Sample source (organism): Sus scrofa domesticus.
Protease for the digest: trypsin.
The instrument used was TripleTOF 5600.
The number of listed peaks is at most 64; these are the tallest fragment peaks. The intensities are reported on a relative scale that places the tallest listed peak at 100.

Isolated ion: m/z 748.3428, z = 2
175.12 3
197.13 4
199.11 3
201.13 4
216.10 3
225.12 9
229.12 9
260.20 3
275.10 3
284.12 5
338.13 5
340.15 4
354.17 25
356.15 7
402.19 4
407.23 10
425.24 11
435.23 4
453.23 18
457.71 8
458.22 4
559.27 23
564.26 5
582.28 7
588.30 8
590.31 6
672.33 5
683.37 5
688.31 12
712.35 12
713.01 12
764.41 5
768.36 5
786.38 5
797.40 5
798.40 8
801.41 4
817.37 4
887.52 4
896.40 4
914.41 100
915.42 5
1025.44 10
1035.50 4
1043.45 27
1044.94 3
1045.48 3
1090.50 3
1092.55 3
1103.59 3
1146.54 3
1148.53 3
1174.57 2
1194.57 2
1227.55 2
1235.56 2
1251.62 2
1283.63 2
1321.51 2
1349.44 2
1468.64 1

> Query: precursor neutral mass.
The expression (m/z − 1.00728) × 2 evaluates to 1494.671 Da.

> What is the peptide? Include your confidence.
* (pyro)-QLEVEPEEPEGEK (99%)

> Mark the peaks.
y5+ 559.27
y6+ 688.31
y7+ 817.37
y8+ 914.41
y8++ 457.71
y9+ 1043.45
b2+ 225.12
b3+ 354.17
b4+ 453.23
b5+ 582.28
y8-H2O+ 896.40
y9-H2O+ 1025.44
b4-H2O+ 435.23
b5-H2O+ 564.26
a2+ 197.13
int. EV 229.12
int. PEG 284.12
int. EPE-H2O 338.13
int. EPE 356.15

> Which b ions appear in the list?
b2, b3, b4 and b5.